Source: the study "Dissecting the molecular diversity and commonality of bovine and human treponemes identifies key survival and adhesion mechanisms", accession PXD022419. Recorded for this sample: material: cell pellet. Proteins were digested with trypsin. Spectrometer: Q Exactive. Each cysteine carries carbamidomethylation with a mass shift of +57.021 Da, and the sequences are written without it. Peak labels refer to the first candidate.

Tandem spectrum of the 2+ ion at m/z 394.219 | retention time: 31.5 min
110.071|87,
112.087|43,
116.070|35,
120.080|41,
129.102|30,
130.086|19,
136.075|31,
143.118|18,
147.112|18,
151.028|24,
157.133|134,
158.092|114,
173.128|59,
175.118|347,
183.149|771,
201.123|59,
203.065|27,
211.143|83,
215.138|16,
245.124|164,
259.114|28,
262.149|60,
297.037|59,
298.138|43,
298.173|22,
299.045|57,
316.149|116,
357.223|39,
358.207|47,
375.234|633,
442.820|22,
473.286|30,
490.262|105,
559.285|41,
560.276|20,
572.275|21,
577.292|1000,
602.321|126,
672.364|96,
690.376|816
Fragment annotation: 175.118 -> y1 +R, 262.149 -> y2 +S, 375.234 -> y3 +L, 490.262 -> y4 +D, 577.292 -> y5 +S, 690.376 -> y6 +L, 211.143 -> b2 +PL, 298.173 -> b3 +S, 158.092 -> y1-NH3, 245.124 -> y2-NH3, 357.223 -> y3-H2O, 358.207 -> y3-NH3, 559.285 -> y5-H2O, 672.364 -> y6-H2O, 183.149 -> a2, 173.128 -> internal LS-CO, 201.123 -> internal LS, 203.065 -> internal SD, 298.138 -> internal LSD-H2O, 316.149 -> internal LSD, 112.087 -> imm(R-NH3)
Sequence: PLSDLSR, probability 90%
Bonds covered: 6 of 6
Neutral mass: 786.423 Da
Residues the ladder does not order: none